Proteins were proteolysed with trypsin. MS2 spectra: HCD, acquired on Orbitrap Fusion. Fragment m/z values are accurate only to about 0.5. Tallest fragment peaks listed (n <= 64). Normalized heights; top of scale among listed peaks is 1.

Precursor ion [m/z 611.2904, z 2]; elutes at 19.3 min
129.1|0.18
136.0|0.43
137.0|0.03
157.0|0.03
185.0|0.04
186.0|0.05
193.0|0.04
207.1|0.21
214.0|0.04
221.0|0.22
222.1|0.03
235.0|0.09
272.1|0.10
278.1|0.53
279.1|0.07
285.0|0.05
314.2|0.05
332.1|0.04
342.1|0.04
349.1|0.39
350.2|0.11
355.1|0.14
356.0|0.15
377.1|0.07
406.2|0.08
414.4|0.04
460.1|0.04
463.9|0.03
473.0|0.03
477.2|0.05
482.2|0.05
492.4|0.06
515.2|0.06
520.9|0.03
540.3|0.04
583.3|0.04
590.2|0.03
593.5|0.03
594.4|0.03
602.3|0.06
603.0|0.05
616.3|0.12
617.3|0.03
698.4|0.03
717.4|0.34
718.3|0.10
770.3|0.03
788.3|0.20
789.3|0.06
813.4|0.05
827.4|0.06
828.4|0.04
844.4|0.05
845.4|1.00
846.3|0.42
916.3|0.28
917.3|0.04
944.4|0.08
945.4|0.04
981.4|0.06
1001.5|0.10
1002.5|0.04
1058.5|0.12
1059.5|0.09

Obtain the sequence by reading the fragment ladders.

Neutral mass 1220.566 Da (precursor m/z 611.2904, 2+).

In the y series, reading runs from the C-terminus and begins at water plus a proton (19.018):
y ion 185.0: +166.0 = a gap of unknown composition
y ion 272.1: +87.1 = S
y ion 515.2: +243.1 = a gap that fits D + K/Q, or E + N, or G + W, or R + S (order open)
y ion 616.3: +101.1 = T
y ion 717.4: +101.1 = T
y ion 788.3: +70.9 = A
y ion 845.4: +57.1 = G
y ion 944.4: +99.0 = V
y ion 1001.5: +57.1 = G
y ion 1058.5: +57.0 = G
What is left from the last y ion to MH+: 163.1 = Y

From the N-terminus, the b series, with one proton (1.007) as its origin:
b2 221.0: +220.0 = a gap that fits G + Y (order open)
b3 278.1: +57.1 = G
b4 377.1: +99.0 = V

Putting the steps together: YGGVGATT<gap 243.1>S<gap 166.0>. This is not a full sequence.

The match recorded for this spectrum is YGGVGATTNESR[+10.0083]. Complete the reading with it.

243.1: NE, 243.086 by calculation
166.0: R[+10.0083], 166.109 by calculation
Peptide mass: 1220.566 Da (calculated).

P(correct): 0.99
Labelled peaks: 185.0 y1+; 193.0 a2+; 221.0 b2+; 272.1 y2+; 278.1 b3+; 349.1 a4+; 377.1 b4+; 406.2 a5+; 477.2 a6+; 515.2 y4+; 602.3 parent-H2O++; 616.3 y5+; 617.3 y5+ M+1; 717.4 y6+; 718.3 y6+ M+1; 770.3 y7-H2O+; 788.3 y7+; 789.3 y7+ M+1; 827.4 y8-H2O+; 845.4 y8+; 846.3 y8+ M+1; 944.4 y9+; 945.4 y9+ M+1; 1001.5 y10+; 1002.5 y10+ M+1; 1058.5 y11+; 1059.5 y11+ M+1